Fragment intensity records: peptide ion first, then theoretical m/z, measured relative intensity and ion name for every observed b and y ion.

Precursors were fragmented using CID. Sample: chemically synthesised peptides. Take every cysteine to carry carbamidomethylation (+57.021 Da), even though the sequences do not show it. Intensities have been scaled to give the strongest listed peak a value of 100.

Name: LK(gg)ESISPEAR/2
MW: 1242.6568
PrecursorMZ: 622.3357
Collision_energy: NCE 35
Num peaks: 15
246.156 16 y(2)
356.229 20 b(2)
375.199 3 y(3)
472.251 34 y(4)
485.272 26 b(3)
559.283 62 y(5)
565.794 37 y(9)²⁺
572.304 8 b(4)
672.367 16 y(6)
685.388 28 b(5)
759.400 50 y(7)
772.420 17 b(6)
888.442 100 y(8)
998.515 9 b(8)
1069.552 3 b(9)

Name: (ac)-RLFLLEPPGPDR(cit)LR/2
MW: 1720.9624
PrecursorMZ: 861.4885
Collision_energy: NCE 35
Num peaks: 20
288.203 4 y(2)
445.288 16 y(3)
459.271 1 b(3)
560.315 2 y(4)
572.355 3 b(4)
685.440 5 b(5)
705.891 3 y(12)²⁺
714.389 2 y(6)
717.891 2 b(12)²⁺
762.433 7 y(13)²⁺
811.442 3 y(7)
814.482 100 b(6)
908.495 63 y(8)
911.535 1 b(7)
1037.537 1 y(9)
1065.609 3 b(9)
1150.621 2 y(10)
1277.689 48 b(11)
1523.858 2 y(13)
1547.858 2 b(13)

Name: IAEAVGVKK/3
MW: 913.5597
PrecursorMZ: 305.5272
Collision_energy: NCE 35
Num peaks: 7
185.128 10 b(2)
216.152 1 y(4)²⁺
365.727 44 y(7)²⁺
385.208 2 b(4)
401.245 100 y(8)²⁺
431.298 5 y(4)
601.403 1 y(6)

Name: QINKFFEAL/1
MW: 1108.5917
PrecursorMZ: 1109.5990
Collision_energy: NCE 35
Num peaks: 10
356.193 3 b(3)
484.288 11 b(4)
626.318 2 y(5)
631.356 13 b(5)
754.413 17 y(6)
778.425 39 b(6)
868.456 35 y(7)
907.467 66 b(7)
978.504 100 b(8)
981.540 3 y(8)

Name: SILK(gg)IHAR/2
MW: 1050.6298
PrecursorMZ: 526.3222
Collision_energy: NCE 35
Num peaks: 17
175.119 10 y(1)
201.123 10 b(2)
246.156 19 y(2)
248.653 3 y(4)²⁺
314.207 5 b(3)
369.722 15 y(5)²⁺
383.215 40 y(3)
426.264 100 y(6)²⁺
439.266 4 b(7)²⁺
482.806 7 y(7)²⁺
496.299 40 y(4)
556.345 12 b(4)
669.429 14 b(5)
738.437 26 y(5)
806.488 21 b(6)
851.521 22 y(6)
877.525 12 b(7)

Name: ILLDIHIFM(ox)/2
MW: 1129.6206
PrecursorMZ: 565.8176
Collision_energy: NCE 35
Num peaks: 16
166.053 3 y(1)
227.175 32 b(2)
313.122 11 y(2)
340.259 5 b(3)
426.206 3 y(3)
452.733 9 y(7)²⁺
455.286 11 b(4)
483.295 2 b(8)²⁺
509.276 6 y(8)²⁺
676.349 10 y(5)
705.429 4 b(6)
791.376 23 y(6)
818.513 9 b(7)
904.460 100 y(7)
965.582 16 b(8)
1017.544 5 y(8)

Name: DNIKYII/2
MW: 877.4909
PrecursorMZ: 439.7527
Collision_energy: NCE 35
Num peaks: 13
132.102 16 y(1)
230.077 19 b(2)
245.186 3 y(2)
325.218 2 y(5)²⁺
343.161 11 b(3)
374.205 5 b(6)²⁺
382.239 2 y(6)²⁺
408.249 8 y(3)
471.256 2 b(4)
536.344 31 y(4)
634.320 12 b(5)
649.428 28 y(5)
747.404 100 b(6)

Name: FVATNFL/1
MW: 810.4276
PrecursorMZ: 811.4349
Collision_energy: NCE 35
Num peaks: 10
247.144 2 b(2)
279.170 3 y(2)
318.181 4 b(3)
393.213 4 y(3)
419.229 6 b(4)
494.261 18 y(4)
533.272 26 b(5)
565.298 28 y(5)
664.366 4 y(6)
680.340 100 b(6)